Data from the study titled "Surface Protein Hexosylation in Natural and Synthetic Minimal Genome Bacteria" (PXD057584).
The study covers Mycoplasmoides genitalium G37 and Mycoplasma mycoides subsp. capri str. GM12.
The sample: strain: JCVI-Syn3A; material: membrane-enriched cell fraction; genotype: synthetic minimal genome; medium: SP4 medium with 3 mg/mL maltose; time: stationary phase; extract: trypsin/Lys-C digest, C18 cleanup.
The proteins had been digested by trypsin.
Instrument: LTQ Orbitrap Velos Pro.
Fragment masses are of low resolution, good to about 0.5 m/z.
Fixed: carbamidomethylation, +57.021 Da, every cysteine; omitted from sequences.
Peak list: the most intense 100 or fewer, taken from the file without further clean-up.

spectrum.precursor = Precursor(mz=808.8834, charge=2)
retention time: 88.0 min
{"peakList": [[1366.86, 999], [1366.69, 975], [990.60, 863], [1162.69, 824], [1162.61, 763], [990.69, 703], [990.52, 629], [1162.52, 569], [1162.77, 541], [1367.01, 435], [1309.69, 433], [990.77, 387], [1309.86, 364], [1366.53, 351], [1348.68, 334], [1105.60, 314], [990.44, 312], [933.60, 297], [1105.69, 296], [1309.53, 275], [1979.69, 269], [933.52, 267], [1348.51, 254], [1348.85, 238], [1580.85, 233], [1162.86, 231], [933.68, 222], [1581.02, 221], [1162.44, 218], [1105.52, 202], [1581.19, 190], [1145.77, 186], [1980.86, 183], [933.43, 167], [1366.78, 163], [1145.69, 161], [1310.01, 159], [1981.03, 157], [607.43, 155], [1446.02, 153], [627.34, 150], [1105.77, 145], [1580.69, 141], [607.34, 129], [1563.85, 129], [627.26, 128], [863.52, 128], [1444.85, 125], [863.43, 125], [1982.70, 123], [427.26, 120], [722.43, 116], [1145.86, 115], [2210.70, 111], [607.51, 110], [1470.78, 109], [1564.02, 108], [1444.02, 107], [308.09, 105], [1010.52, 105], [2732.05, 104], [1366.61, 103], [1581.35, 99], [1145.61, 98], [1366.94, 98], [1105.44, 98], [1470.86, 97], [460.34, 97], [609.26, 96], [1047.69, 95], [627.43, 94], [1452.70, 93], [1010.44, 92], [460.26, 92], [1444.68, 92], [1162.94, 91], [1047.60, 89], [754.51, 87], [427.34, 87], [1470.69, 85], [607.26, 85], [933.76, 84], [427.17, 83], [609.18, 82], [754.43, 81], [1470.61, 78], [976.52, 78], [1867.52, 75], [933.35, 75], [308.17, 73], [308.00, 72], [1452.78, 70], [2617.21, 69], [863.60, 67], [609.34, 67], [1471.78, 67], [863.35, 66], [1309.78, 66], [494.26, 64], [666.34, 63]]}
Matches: {"SYGFGDGPNDFSLLK": "almost certain, 99%"}
Elemental formula: C74H105N17O24 | Precursor error: +0.3 ppm | Intensity explained: 25% | Backbone bonds with an ion: 10 of 14 | From protein: HAD hydrolase, IIB family protein (TS59_0073, A0AAE2JT41) | Peptide ends: one end was not made by the enzyme | Stretches of unproven order: S1-Y2, P8-N9, S12-L14
What each peak is: 1366.86 is y13+, 990.60 is y9+, 1162.69 is y11+, 1309.69 is y12+, 1105.60 is y10+, 933.60 is y8+, 1145.69 is y11-NH3+, 607.43 is y5+, 627.34 is b6+, 427.26 is a4+, 722.43 is y6+, 1470.78 is b14+, 308.09 is b3+, 1010.52 is b10+, 460.34 is y4+, 609.26 is b6-H2O+, 1452.70 is b14-H2O+, 494.26 is b5-H2O+, 666.34 is b7-H2O+